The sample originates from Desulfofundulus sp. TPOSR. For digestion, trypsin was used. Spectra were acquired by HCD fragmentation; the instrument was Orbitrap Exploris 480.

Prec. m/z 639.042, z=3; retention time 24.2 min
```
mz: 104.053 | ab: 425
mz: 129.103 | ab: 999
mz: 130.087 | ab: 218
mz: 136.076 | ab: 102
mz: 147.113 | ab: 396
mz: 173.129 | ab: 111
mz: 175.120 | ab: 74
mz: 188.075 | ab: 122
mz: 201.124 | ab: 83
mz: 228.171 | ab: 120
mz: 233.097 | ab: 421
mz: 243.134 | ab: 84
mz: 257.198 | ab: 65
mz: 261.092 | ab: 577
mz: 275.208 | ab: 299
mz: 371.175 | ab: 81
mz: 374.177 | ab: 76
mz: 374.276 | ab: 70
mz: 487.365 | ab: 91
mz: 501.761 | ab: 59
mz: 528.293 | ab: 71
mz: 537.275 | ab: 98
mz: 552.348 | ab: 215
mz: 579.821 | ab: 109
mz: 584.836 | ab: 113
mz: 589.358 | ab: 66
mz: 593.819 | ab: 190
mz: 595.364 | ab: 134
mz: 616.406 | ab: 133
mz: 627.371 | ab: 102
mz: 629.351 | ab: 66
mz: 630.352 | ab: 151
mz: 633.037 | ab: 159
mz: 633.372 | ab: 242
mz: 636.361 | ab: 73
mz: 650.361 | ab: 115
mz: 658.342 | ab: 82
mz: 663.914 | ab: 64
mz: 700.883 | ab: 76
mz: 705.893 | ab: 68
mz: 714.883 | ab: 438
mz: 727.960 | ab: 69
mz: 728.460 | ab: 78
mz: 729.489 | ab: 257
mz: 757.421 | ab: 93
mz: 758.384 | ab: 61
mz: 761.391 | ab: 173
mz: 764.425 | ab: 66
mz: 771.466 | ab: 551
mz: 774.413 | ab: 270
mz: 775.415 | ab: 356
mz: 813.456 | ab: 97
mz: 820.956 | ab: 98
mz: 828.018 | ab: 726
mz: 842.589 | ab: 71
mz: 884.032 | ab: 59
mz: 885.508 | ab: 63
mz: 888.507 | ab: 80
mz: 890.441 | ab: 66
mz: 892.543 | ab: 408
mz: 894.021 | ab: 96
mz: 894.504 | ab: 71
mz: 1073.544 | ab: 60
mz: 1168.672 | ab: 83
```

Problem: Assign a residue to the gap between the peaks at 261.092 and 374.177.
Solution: The match is leucine or isoleucine (L/I): gap 113.085, residue mass 113.084.

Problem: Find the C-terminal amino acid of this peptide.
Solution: Lysine, i.e. K.

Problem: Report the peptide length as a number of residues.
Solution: Length: 16 residues.

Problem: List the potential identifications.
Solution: MELSKRQEAILEIVKK - near certain

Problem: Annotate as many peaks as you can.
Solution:
imm(M) 104.053
y1-H2O 129.103
y1-NH3 130.087
y1 147.113
int(LS-CO) 173.129
int(LS) 201.124
int(VK) 228.171
a2 233.097
int(EL) 243.134
y2-H2O 257.198
b2 261.092
y2 275.208
b3 374.177
y3 374.276
y4 487.365
b8 2+ 501.761
b9 2+ 537.275
y14 3+ 552.348
b10 2+ 593.819
y15 3+ 595.364
y5 616.406
precursor-H2O 3+ 633.037
precursor-NH3 3+ 633.372
b11 2+ 650.361
y11 2+ 663.914
b12 2+ 714.883
y12 2+ 727.960
y12 2+ 13C 728.460
y6 729.489
b14 2+ 820.956
y14 2+ 828.018
y15-NH3 2+ 884.032
y15 2+ 892.543
b9 1073.544